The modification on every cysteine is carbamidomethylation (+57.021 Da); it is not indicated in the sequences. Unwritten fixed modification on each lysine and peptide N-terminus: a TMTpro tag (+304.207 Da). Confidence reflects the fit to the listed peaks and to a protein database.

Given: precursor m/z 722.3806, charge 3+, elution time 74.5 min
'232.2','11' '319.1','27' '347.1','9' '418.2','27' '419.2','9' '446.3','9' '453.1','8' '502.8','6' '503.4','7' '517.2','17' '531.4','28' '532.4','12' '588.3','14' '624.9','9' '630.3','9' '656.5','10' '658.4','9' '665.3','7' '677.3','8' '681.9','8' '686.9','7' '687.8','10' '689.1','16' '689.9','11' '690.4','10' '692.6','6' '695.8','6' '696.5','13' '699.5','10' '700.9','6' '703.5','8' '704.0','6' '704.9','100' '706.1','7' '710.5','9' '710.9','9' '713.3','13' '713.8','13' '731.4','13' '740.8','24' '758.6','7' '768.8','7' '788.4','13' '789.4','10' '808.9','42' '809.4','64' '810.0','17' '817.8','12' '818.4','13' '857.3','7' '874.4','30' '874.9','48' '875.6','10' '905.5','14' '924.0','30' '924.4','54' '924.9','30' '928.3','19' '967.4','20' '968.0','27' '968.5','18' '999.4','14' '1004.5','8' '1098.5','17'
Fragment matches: {"232.2": "y2", "319.1": "y3", "418.2": "y4", "531.4": "y5", "630.3": "y6", "731.4": "y7", "788.4": "y8", "695.8": "y13++", "905.5": "b6", "1004.5": "b7", "502.8": "b7++", "624.9": "b9++", "818.4": "b13++", "874.9": "b14++", "924.4": "b15++", "967.4": "b16++", "809.4": "b13-H2O++", "419.2": "y4 M+1", "532.4": "y5 M+1"}
Suggested sequence: VSVDAEVDEEGTVLVSGR (0.90)
Explained intensity: 36%
Bonds covered: 11 of 17
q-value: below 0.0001
Precursor neutral mass: 2164.120 Da
Residues the ladder does not order: V1-A5, D8-E9, G17-R18

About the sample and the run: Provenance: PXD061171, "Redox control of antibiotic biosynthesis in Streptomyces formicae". Species: Streptomyces formicae. Sample conditions: material: whole-cell biomass; medium: SFM agar; time: 5 days growth. The enzyme used for digestion was trypsin. Acquisition: CID on Orbitrap Eclipse. Fragments were measured at unit resolution, so match them within 0.5 m/z.